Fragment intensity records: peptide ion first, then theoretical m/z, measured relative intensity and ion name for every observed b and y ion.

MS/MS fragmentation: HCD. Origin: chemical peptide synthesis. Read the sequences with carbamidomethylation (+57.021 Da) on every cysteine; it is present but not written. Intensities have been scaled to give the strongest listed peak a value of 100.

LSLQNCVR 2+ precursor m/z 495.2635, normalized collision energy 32
175.1190;100 "y1"
201.1234;74 "b2"
274.1874;8 "y2"
338.6634;9 "y5(2+)"
395.2054;25 "y6(2+)"
434.2180;18 "y3"
438.7214;8 "y7(2+)"
548.2609;92 "y4"
556.3090;8 "b5"
676.3195;93 "y5"
789.4036;62 "y6"
876.4356;62 "y7"

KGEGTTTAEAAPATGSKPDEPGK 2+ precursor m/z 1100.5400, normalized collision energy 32
301.1870;66 "y3"
430.2296;24 "y4"
642.3093;69 "y6"
746.3679;18 "b8"
875.4105;32 "b9"
946.4476;24 "b10"
950.4501;35 "b20(2+)"
1015.5055;22 "y10"
1017.4847;100 "b11"
1036.4926;21 "y22(2+)"
1086.5426;21 "y11"
1183.5953;90 "y12"
1185.5746;26 "b13"
1254.6324;31 "y13"
1325.6696;22 "y14"
1454.7122;21 "y15"
1558.7708;21 "b17"
1770.8505;21 "b19"

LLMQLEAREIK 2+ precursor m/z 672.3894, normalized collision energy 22
147.1128;42 "y1"
227.1754;38 "b2"
260.1969;81 "y2"
358.2159;7 "b3"
478.2733;5 "b8(2+)"
486.2745;10 "b4"
493.7851;19 "y8(2+)"
542.7946;41 "b9(2+)"
545.3406;9 "y4"
559.3054;100 "y9(2+)"
599.3585;19 "b5"
615.8474;30 "y10(2+)"
616.3777;32 "y5"
728.4011;9 "b6"
745.4203;30 "y6"
858.5043;25 "y7"
955.5394;5 "b8"
986.5629;20 "y8"
1084.5819;79 "b9"
1117.6034;26 "y9"
1197.6660;44 "b10"

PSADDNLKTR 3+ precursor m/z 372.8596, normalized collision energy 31
175.1190;61 "y1"
185.0921;14 "b2"
276.1666;60 "y2"
316.1979;16 "y5(2+)"
371.1561;13 "b4"
373.7114;28 "y6(2+)"
404.2616;100 "y3"
431.2249;39 "y7(2+)"
466.7434;48 "y8(2+)"
486.1831;19 "b5"
510.2594;79 "y9(2+)"
517.3456;38 "y4"
631.3886;24 "y5"
746.4155;25 "y6"
861.4424;59 "y7"

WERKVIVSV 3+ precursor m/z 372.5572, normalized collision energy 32
118.0863;100 "y1"
205.1183;48 "y2"
316.1292;5 "b2"
350.2005;18 "b5(2+)"
406.7425;23 "b6(2+)"
472.2303;19 "b3"
499.7927;2 "b8(2+)"
600.3253;25 "b4"
699.3937;39 "b5"
812.4777;32 "b6"

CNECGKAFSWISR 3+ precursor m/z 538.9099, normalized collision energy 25
175.1190;29 "y1"
262.1510;32 "y2"
275.0808;33 "b2"
281.1608;9 "y4(2+)"
324.6768;8 "y5(2+)"
375.1389;6 "b6(2+)"
375.2350;61 "y3"
398.2110;13 "y6(2+)"
404.1234;28 "b3"
410.6575;23 "b7(2+)"
484.1917;16 "b8(2+)"
497.7771;4 "y8(2+)"
526.2878;32 "y9(2+)"
527.7077;12 "b9(2+)"
561.3143;65 "y4"
564.1541;6 "b4"
606.3032;76 "y10(2+)"
621.1755;6 "b5"
648.3464;100 "y5"
727.8459;44 "y12(2+)"
749.2705;5 "b6"
795.4148;33 "y6"
820.3076;14 "b7"
866.4519;22 "y7"
1051.5684;9 "y9"